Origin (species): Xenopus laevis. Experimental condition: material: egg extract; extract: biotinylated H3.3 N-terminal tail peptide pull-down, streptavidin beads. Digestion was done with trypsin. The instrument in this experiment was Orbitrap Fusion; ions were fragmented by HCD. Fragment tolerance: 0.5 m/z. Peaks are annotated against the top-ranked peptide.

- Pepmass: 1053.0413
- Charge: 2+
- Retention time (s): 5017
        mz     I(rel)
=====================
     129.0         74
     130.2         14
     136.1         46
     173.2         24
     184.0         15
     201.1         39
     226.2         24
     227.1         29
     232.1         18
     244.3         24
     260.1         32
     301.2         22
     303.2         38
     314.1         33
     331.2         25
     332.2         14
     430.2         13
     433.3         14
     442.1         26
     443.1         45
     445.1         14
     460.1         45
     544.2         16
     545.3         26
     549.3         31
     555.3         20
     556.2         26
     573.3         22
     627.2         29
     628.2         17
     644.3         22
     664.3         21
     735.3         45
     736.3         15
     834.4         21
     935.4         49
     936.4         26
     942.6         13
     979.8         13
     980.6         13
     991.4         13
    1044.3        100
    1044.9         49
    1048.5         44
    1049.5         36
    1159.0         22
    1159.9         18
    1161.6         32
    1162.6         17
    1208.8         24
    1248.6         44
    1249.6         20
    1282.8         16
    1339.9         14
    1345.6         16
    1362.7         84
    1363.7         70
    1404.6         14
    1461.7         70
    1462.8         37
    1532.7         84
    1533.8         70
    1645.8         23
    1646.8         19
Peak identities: 1044.3 [p-H2O++]; 1362.7 [y_12]; 1532.7 [y_14]; 129.0 [y_1-H2O]; 1363.7 [y_12 isotope]; 1533.8 [y_14 isotope]; 1461.7 [y_13]; 935.4 [y_8]; 460.1 [b_4]; 735.3 [y_6]; 443.1 [b_4-NH3]; 1248.6 [y_11]; 1048.5 [y_9]; 303.2 [y_2]; 1462.8 [y_13 isotope]; 1049.5 [y_9 isotope]; 314.1 [b_3-NH3]; 1161.6 [y_10]; 260.1 [b_2]; 549.3 [y_4]; 627.2 [b_6-NH3]; 556.2 [b_5-NH3]; 442.1 [b_4-H2O]; 936.4 [y_8 isotope]; 545.3 [a_5]; 331.2 [b_3]; 1645.8 [y_15]; 644.3 [b_6]; 573.3 [b_5]; 834.4 [y_7]; 664.3 [y_5]; 1249.6 [y_11 isotope]; 555.3 [b_5-H2O]; 1646.8 [y_15 isotope]; 232.1 [a_2]; 1162.6 [y_10 isotope]; 1345.6 [y_12-NH3]; 736.3 [y_6 isotope]
What it could be:
1) QMAEIAVNSILTVADMDRK (confidence 99%)
Modifications: none
Calculated mass: 2104.0657 Da
Backbone bonds with an ion: 15 of 18
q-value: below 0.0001